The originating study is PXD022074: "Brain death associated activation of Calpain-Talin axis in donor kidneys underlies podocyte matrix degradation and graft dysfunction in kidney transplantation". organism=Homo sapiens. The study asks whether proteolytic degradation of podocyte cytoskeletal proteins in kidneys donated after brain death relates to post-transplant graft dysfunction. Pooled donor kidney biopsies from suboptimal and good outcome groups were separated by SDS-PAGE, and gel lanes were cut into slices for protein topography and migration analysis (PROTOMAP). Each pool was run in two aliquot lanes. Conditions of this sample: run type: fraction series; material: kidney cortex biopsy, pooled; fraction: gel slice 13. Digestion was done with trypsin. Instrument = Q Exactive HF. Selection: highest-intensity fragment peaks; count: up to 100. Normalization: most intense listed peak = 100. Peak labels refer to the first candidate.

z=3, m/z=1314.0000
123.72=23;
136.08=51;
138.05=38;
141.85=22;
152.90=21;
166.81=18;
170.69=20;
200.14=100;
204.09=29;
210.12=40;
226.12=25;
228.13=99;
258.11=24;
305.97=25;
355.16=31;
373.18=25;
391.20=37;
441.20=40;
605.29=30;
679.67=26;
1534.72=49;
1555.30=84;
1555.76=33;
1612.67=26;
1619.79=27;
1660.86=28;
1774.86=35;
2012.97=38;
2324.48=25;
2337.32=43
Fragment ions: Y immonium at 136.08, a2 at 200.14, b2-H2O at 210.12, b2 at 228.13, b3-H2O at 373.18, b3 at 391.20, internal-PDVE at 441.20, y13 at 1534.72, y28²⁺ at 1555.30, b28²⁺ at 1555.76, y29²⁺ at 1619.79, y30-NH3²⁺ at 1660.86, b32-NH3²⁺ at 1774.86
Possible peptides:
#1 QVYPDVEPGYLRPLIPAAAPQ(deam)EPDTFEDIINDVEK (tentative)
#2 QVYPDVEPGYLRPLIPAAAPQEPDTFEDIINDVEK at M+1 (speculative)
Either deamidation, or the instrument picked a heavier isotope.